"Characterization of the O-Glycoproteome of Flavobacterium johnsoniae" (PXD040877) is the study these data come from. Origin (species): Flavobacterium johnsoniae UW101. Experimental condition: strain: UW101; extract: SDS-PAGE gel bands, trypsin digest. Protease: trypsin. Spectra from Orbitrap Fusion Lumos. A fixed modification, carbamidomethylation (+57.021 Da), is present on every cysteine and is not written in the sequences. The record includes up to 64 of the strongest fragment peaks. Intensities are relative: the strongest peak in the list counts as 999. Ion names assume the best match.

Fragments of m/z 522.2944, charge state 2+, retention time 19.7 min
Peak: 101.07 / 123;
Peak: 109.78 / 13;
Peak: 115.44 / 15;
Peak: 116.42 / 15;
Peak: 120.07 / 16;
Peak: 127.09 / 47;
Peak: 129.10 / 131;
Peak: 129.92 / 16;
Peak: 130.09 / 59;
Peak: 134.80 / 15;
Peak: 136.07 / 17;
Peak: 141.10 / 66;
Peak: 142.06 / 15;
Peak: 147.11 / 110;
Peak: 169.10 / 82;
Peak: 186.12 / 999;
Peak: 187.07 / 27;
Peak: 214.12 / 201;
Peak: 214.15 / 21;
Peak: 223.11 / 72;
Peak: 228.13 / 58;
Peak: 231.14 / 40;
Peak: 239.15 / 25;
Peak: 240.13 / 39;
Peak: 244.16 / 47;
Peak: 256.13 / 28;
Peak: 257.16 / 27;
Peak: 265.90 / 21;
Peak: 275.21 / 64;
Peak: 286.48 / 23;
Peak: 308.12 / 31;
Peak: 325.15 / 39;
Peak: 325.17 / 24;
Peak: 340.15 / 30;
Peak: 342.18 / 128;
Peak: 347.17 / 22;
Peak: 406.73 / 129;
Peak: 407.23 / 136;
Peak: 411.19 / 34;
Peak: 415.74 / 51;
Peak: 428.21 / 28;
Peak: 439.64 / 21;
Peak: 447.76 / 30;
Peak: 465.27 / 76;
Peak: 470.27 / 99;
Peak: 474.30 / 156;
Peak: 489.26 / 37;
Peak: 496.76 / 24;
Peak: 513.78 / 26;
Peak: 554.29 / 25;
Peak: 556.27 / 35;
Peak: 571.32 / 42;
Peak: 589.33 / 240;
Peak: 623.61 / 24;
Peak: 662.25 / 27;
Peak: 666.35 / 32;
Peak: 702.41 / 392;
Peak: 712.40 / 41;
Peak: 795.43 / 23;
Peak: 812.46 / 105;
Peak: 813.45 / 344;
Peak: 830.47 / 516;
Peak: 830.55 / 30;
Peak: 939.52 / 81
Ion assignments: 147.11 [y1], 275.21 [y2], 474.30 [y4], 589.33 [y5], 702.41 [y6], 830.47 [y7], 415.74 [y7++], 465.27 [y8++], 214.12 [b2], 342.18 [b3], 129.10 [y1-H2O], 130.09 [y1-NH3], 571.32 [y5-H2O], 812.46 [y7-H2O], 813.45 [y7-NH3], 406.73 [y7-H2O++], 407.23 [y7-NH3++], 325.15 [b3-NH3], 186.12 [a2], 513.78 [precursor-NH3++], 187.07 [int. DA], 228.13 [int. VQ], 257.16 [int. QK], 428.21 [int. QLDA], 101.07 [Q immonium]
Match: NVQLDAQKK
Match confidence: very high, 99%
Mods: none
Molecular formula: C44H78N14O15
Theoretical neutral mass: 1042.5771 Da
Intensity explained: 76%
Bonds covered: 7 of 8
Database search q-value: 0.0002
Neutral mass: 1042.574 Da
Order not shown by the fragments: A6-Q7